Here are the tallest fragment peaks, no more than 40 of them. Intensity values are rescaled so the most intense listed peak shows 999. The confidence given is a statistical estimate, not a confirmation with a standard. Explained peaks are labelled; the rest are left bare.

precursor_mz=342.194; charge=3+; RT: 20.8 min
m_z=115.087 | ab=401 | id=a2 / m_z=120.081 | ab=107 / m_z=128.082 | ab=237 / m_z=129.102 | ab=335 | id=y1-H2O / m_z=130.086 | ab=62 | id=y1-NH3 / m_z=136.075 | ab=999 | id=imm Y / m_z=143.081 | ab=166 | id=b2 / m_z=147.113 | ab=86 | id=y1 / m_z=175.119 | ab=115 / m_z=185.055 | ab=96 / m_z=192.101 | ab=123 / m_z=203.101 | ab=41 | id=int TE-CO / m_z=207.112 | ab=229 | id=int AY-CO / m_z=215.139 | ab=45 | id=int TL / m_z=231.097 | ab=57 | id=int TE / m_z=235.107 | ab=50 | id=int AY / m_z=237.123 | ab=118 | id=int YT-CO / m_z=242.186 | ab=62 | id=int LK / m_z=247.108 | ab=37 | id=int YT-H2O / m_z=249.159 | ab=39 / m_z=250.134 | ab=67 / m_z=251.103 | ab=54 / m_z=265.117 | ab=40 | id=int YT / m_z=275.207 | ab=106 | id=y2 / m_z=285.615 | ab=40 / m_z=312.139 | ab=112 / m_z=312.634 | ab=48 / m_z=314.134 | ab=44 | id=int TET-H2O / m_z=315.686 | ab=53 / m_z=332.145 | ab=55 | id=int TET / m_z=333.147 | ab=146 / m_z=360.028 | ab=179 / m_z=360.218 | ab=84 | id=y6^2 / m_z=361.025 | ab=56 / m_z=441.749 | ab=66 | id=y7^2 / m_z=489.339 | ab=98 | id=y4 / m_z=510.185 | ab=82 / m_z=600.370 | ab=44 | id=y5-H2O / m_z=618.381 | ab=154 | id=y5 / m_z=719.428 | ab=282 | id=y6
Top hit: AAYTETLKK
Estimated probability: 99%
Not ruled out: none close
Mods: none; Elemental formula: C46H77N11O15; Theoretical neutral mass: 1023.5601 Da; Share of listed intensity explained: 70%; Protein: phosphoenolpyruvate carboxykinase (ATP) (AXG93_3791s1110, A0A176WQ52); Protein positions: 555-563; Species: Marchantia polymorpha; Measured neutral mass: 1023.560 Da; Order not fixed by the main ion series: T6-L7

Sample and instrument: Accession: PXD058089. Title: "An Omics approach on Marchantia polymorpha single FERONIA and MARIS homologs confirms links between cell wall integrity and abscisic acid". organism=Marchantia polymorpha. Recorded for this sample: run type: fraction series; material: thallus with rhizoids; pooled conditions: Tak-1, Tak-2, Mpfer-1, Mpmri-1; extract: strong cation exchange fractionation; fraction: SCX fraction 6. Digest: trypsin. Mass spectrometer: Q Exactive Plus. Fragmentation method: HCD.